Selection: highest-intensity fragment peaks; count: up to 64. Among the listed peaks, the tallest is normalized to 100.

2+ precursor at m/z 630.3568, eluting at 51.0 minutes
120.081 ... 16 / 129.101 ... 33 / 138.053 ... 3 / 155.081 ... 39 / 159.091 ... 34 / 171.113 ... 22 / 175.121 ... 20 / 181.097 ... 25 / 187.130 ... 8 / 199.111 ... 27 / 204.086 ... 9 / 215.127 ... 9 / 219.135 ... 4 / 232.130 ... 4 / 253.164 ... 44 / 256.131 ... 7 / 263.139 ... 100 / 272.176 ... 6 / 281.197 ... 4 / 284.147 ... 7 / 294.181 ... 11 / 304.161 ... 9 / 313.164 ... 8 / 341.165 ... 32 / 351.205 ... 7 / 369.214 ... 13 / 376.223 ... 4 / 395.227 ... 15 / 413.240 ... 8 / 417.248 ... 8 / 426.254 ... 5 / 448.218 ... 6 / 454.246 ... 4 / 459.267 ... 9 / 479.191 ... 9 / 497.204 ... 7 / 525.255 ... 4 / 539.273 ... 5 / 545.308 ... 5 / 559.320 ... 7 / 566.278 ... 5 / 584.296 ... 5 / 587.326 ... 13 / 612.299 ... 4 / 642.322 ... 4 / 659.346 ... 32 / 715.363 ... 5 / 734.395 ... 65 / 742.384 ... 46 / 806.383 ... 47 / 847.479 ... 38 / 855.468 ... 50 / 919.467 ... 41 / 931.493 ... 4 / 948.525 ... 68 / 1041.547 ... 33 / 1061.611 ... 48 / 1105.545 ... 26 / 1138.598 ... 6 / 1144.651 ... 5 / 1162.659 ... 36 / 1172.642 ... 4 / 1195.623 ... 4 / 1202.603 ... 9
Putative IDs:
#1 PTLTIFQIGNR (99%)
Calculated mass: 1258.7034 Da | Mass error: -3.4 ppm | Bond coverage: 8 of 10 | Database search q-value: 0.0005 | Residues whose order the peaks leave open: I8-N10
Identified fragments: 175.121 [y_1] | 459.267 [y_4] | 587.326 [y_5] | 734.395 [y_6] | 847.479 [y_7] | 948.525 [y_8] | 1061.611 [y_9] | 1162.659 [y_10] | 413.240 [b_4] | 931.493 [y_8-17] | 1144.651 [y_10-18] | 181.097 [b_2-18] | 294.181 [b_3-18] | 395.227 [b_4-18] | 171.113 [a_2] | 120.081 [imm(F)]

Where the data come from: The sample was digested using trypsin.